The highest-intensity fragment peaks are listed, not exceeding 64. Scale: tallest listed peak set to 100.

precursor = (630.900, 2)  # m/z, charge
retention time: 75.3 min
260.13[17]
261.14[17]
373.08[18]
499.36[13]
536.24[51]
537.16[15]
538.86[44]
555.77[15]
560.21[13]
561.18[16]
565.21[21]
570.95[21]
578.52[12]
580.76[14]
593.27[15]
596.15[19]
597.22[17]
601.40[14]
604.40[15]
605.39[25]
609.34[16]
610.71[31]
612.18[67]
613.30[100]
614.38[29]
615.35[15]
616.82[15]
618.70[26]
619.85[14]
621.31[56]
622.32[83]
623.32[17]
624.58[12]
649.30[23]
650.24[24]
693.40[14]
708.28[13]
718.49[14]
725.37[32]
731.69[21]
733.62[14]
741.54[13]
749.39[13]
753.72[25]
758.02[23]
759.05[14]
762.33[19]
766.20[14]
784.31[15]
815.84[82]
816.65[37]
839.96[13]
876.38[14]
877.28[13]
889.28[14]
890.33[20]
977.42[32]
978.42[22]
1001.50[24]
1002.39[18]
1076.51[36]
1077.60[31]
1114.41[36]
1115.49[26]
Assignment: AIVTNLIYLIK
Est. probability: 99%
PTMs: none
Formula: C61H105N13O15
Monoisotopic mass: 1259.7853 Da
Explained intensity: 34%
Backbone bonds with an ion: 9 of 10
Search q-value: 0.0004
Measured neutral mass: 1259.785 Da
Ion assignments:
260.13[17] y2
261.14[17] ?
373.08[18] y3
499.36[13] ?
536.24[51] y4
537.16[15] y4 isotope
538.86[44] y9^2
555.77[15] ?
560.21[13] ?
561.18[16] ?
565.21[21] ?
570.95[21] ?
578.52[12] ?
580.76[14] ?
593.27[15] ?
596.15[19] ?
597.22[17] ?
601.40[14] ?
604.40[15] ?
605.39[25] ?
609.34[16] ?
610.71[31] ?
612.18[67] b6
613.30[100] ?
614.38[29] ?
615.35[15] ?
616.82[15] ?
618.70[26] ?
619.85[14] ?
621.31[56] ?
622.32[83] ?
623.32[17] ?
624.58[12] ?
649.30[23] y5
650.24[24] ?
693.40[14] ?
708.28[13] b7-17
718.49[14] ?
725.37[32] b7
731.69[21] ?
733.62[14] ?
741.54[13] ?
749.39[13] ?
753.72[25] ?
758.02[23] ?
759.05[14] ?
762.33[19] y6
766.20[14] ?
784.31[15] ?
815.84[82] ?
816.65[37] ?
839.96[13] ?
876.38[14] y7
877.28[13] ?
889.28[14] ?
890.33[20] ?
977.42[32] y8
978.42[22] y8 isotope
1001.50[24] b9
1002.39[18] b9 isotope
1076.51[36] y9
1077.60[31] y9 isotope
1114.41[36] b10
1115.49[26] b10 isotope

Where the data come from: Digestion of the proteins employed trypsin. Fragmented by CID. Expect fragment mass errors of up to 0.5 m/z.